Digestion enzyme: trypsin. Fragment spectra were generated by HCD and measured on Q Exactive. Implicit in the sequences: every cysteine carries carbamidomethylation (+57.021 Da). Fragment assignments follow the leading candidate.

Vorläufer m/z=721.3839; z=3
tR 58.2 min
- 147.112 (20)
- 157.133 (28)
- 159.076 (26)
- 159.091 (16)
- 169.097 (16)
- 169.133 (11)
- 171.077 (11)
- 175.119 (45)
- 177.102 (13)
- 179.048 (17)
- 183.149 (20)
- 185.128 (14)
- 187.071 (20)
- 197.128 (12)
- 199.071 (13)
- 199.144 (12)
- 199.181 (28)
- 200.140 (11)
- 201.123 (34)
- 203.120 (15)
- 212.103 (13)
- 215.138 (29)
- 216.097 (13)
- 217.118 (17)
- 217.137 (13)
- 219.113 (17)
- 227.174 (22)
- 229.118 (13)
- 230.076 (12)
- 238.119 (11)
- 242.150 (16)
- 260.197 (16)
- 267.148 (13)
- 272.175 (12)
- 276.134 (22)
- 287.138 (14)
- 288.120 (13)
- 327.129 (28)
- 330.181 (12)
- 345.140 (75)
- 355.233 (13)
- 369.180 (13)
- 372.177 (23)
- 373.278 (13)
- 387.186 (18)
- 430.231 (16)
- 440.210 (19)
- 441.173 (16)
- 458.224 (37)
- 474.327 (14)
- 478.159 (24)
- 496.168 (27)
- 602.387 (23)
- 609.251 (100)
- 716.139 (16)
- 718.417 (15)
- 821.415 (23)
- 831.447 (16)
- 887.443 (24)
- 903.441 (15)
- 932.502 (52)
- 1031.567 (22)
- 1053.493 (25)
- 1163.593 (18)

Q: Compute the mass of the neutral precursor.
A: Computed: 2161.130 Da. Method: (m/z − 1.00728) × 3.

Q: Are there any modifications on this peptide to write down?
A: No modification to report.

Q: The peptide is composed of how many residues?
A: Peptide length = 21 residues.

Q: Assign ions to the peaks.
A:
| m/z | ion |
|---|---|
| 147.112 | y1 +K |
| 260.197 | y2 +L |
| 373.278 | y3 +I |
| 474.327 | y4 +T |
| 602.387 | y6 +GA |
| 831.447 | y8 +ND |
| 932.502 | y9 +T |
| 1031.567 | y10 +V |
| 227.174 | b2 +IL |
| 355.233 | b3 +Q |
| 887.443 | b9 |
| 199.181 | a2 |

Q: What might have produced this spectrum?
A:
  ILQSASTGEIMVTNDGATILK 99%

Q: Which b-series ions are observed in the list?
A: b2, b3 and b9.

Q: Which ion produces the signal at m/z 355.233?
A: That peak, m/z 355.233, is b3: the first 3 residues (ILQ), charge 1+.